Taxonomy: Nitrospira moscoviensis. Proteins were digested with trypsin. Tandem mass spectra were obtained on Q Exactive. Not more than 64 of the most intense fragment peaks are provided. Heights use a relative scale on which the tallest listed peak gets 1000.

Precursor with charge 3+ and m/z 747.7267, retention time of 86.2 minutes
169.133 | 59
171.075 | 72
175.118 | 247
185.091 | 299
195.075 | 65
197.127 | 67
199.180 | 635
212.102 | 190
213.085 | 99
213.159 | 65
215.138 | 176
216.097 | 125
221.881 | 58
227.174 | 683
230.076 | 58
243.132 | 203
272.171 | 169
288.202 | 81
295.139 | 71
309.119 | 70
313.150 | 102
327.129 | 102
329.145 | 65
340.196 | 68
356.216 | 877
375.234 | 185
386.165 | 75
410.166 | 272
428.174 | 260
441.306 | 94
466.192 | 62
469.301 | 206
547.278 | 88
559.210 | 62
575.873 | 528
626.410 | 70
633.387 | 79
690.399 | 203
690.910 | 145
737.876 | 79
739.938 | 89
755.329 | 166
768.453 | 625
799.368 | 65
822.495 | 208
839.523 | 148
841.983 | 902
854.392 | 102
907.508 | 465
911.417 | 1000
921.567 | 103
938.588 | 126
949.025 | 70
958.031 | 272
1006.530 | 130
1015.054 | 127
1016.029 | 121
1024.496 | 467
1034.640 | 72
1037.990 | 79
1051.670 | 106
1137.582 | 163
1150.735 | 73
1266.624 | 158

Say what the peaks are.
m/z 175.118: y1 +R
m/z 272.171: y2 +P
m/z 626.410: y5 +VVR
m/z 839.523: y8 +GGV
m/z 938.588: y9 +V
m/z 1051.670: y10 +L
m/z 1150.735: y11 +V
m/z 575.873: y11(2+)
m/z 633.387: y12(2+) +D
m/z 690.399: y13(2+) +N
m/z 739.938: y14(2+) +V
m/z 768.453: y15(2+) +G
m/z 841.983: y16(2+) +F
m/z 907.508: y17(2+) +M
m/z 958.031: y18(2+) +T
m/z 1015.054: y19(2+) +N
m/z 213.085: b2 +DP
m/z 327.129: b3 +N
m/z 428.174: b4 +T
m/z 559.210: b5 +M
m/z 822.495: y8-17
m/z 921.567: y9-17
m/z 1034.640: y10-17
m/z 949.025: y18-18(2+)
m/z 1006.530: y19-17(2+)
m/z 195.075: b2-18
m/z 309.119: b3-18
m/z 410.166: b4-18
m/z 185.091: a2
m/z 212.102: internal PN
m/z 213.159: internal VL
m/z 216.097: internal NT
m/z 230.076: internal ND
m/z 295.139: internal PNT-18
m/z 313.150: internal PNT
m/z 329.145: internal VND
m/z 386.165: internal GVND

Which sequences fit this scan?
DPNTMFGVNDVLVGGVVVRPR
Conf.: high

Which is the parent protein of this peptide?
IPT/TIG domain-containing protein (NITMOv2_2480, A0A0K2GD69), residues 139 to 159.

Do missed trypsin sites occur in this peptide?
No missed cleavages.